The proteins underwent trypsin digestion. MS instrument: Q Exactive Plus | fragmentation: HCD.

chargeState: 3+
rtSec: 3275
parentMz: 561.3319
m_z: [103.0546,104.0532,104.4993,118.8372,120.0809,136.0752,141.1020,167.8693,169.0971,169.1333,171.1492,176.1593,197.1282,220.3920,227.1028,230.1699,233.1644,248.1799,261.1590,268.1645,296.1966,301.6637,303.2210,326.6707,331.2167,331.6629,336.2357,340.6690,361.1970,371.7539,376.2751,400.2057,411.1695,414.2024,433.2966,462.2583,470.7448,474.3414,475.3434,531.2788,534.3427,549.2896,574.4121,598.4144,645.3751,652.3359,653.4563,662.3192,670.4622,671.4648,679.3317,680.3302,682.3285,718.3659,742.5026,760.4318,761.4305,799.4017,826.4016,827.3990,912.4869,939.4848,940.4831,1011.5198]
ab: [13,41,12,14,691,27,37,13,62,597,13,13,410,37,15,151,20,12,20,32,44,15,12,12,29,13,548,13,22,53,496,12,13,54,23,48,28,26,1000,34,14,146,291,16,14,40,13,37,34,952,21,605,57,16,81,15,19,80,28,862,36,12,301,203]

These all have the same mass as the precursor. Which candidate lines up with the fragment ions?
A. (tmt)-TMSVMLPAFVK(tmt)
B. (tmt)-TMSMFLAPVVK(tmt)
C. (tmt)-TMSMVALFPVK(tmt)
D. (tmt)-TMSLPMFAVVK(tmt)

Option B, (tmt)-TMSMFLAPVVK(tmt). Match counts for b and y ions: 5 for A, 14 for B, 6 for C and 6 for D.

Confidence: high
Annotated peaks: M immonium at 104.05; F immonium at 120.08; internal AP-CO at 141.10; internal AP at 169.10; internal PV-CO at 169.13; internal PV at 197.13; intact tag at 230.17; internal FL-CO at 233.16; internal FL at 261.16; internal APV at 268.16; internal PVV at 296.20; a1 at 303.22; b1 at 331.22; y4++ at 336.24; y5++ at 371.75; y1 at 376.28; b2 at 462.26; y2 at 475.34; b3-H2O at 531.28; b3 at 549.29; y3 at 574.41; a4 at 652.34; y4-H2O at 653.46; b4-H2O at 662.32; y4 at 671.46; b4 at 680.33; y5 at 742.50; a5 at 799.40; b5 at 827.40; a6 at 912.49; b6 at 940.48; b7 at 1011.52